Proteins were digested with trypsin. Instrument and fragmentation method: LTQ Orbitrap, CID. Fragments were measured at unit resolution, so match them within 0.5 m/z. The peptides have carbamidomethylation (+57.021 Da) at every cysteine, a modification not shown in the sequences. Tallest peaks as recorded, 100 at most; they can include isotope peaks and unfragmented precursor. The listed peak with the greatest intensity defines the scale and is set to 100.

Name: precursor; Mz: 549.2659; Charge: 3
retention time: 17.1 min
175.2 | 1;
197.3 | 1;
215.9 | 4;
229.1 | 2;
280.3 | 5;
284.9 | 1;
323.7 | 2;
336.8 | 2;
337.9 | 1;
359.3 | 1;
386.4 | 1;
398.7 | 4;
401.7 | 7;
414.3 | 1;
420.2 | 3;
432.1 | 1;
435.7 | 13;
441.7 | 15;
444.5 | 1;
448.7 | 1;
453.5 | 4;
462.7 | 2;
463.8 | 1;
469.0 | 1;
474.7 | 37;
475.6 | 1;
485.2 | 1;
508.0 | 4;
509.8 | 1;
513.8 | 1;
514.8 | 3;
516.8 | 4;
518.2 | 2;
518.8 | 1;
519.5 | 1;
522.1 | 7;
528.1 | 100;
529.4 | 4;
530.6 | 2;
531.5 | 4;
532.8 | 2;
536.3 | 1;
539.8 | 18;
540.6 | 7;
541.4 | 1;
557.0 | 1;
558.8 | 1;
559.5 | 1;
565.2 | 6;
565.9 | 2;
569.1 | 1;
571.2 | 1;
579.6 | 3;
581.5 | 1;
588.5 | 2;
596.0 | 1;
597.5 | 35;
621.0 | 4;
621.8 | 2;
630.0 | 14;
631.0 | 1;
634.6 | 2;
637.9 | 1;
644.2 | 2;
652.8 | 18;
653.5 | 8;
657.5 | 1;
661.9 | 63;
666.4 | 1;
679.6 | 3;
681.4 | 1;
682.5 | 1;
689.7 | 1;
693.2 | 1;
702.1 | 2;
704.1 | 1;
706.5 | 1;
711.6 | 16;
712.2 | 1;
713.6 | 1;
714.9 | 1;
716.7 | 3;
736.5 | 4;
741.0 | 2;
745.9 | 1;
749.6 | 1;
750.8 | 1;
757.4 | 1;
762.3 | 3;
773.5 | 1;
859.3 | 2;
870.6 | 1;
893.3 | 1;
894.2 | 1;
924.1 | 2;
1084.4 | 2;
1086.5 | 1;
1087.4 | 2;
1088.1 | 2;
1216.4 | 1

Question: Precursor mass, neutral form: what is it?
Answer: (m/z − 1.00728) × 3 = 1644.776 Da.

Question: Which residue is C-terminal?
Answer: Arginine [R].

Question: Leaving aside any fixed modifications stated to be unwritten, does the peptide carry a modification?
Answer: Yes, the peptide carries cyclisation to pyroglutamate on the N-terminus and oxidation on M6.

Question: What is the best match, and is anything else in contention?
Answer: (pyro)-QIVEDM(ox)EKDEVRR 0.99

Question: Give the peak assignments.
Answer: 661.9 [y10 2+], 474.7 [y11 3+], 597.5 [y9 2+], 539.8 [y8 2+], 652.8 [y10-H2O 2+], 711.6 [y11 2+], 441.7 [y10 3+], 435.7 [y10-H2O 3+], 401.7 [y6 2+], 280.3 [y4 2+], 398.7 [y9 3+], 736.5 [b12 2+]

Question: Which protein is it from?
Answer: Polyribonucleotide nucleotidyltransferase (pnp, A0A2T5IRH4), residues 299 to 311.

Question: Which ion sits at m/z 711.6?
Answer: The peak at m/z 711.6 is assigned to y11 2+, which represents the last 11 residues (VEDMEKDEVRR), charge 2+.